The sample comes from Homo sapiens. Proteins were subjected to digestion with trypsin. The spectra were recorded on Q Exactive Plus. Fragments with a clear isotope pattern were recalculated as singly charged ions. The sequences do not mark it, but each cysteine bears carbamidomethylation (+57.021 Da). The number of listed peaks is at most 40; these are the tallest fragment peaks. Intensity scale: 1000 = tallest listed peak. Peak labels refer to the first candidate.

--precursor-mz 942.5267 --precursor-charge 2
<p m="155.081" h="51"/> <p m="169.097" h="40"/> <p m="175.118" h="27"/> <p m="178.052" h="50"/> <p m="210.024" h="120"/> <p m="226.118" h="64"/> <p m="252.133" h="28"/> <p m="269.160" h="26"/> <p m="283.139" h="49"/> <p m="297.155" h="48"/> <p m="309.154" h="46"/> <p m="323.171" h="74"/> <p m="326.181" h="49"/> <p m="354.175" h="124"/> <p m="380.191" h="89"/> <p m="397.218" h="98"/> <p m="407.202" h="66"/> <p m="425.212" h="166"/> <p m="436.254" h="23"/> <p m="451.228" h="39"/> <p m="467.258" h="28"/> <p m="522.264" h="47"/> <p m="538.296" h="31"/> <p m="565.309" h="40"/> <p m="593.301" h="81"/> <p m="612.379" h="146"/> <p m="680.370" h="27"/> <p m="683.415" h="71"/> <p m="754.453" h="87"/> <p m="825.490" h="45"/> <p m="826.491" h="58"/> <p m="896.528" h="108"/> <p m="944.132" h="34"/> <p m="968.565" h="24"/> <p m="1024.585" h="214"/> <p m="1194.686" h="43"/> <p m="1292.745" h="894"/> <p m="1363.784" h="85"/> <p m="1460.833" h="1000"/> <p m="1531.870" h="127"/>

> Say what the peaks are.
y1 175.118, y6 612.379, y7 683.415, y8 754.453, y9 825.490, y10 896.528, y12 1024.585, y14 1194.686, b2 155.081, b3 226.118, b4 283.139, b5 354.175, b6 425.212, b7 522.264, b8 593.301, b6-H2O 407.202, a5 326.181, a6 397.218, a8 565.309, internal-PAGA 297.155, internal-PAPG 323.171, internal-PAPGL 436.254, internal-PGLGAA 467.258

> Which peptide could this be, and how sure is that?
GPAGAAPAPGLGAAAAAPGALVR - firm, 99%

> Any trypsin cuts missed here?
The peptide contains none.

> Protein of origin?
Beta-1,3-N-acetylglucosaminyltransferase lunatic fringe (LFNG, Q8NES3), residues 47 to 69.

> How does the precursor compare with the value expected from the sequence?
Computed m/z 942.5261, giving +0.6 ppm error.